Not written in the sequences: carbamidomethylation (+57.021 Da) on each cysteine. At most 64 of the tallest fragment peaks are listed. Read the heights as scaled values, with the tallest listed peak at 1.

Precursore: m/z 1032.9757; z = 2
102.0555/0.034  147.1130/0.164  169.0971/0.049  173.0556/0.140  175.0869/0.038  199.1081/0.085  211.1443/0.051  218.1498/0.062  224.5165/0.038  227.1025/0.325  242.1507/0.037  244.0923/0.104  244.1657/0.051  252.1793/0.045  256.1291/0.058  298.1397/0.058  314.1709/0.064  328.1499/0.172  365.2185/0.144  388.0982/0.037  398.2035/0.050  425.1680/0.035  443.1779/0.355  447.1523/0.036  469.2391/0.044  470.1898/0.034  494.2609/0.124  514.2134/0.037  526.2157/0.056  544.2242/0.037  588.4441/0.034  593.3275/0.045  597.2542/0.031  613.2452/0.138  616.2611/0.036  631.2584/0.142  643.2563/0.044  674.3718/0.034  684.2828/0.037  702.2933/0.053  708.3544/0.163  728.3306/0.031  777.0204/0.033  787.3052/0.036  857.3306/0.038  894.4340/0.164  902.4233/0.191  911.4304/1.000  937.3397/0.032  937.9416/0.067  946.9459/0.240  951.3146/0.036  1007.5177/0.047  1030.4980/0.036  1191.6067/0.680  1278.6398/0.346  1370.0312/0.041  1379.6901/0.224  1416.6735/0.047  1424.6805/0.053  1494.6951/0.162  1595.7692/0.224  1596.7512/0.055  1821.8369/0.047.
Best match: (+43.01)-EAPETDTSPSLWDVEFAK (99%)
Molecular formula: C91H133N21O34
Monoisotopic mass: 2063.9324 Da
Intensity explained: 79%
Bonds covered: 15 of 17
Protein's organism: Homo sapiens
Precursor neutral mass: 2063.937 Da
Labelled peaks:
- 147.1130: y1
- 218.1498: y2
- 365.2185: y3
- 494.2609: y4
- 593.3275: y5
- 708.3544: y6
- 894.4340: y7
- 1007.5177: y8
- 1191.6067: y10
- 1278.6398: y11
- 1379.6901: y12
- 1494.6951: y13
- 1595.7692: y14
- 1821.8369: y16
- 911.4304: y16^2+
- 946.9459: y17^2+
- 173.0556: b1
- 244.0923: b2
- 470.1898: b4
- 787.3052: b7
- 902.4233: y16-18^2+
- 937.9416: y17-18^2+
- 169.0971: int AP
- 199.1081: int PE-28
- 227.1025: int PE
- 298.1397: int APE
- 328.1499: int PET
- 443.1779: int PETD
- 544.2242: int PETDT
- 631.2584: int PETDTS
- 102.0555: imm. E

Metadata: Species: Homo sapiens. Protease: trypsin. Dissociation method: HCD.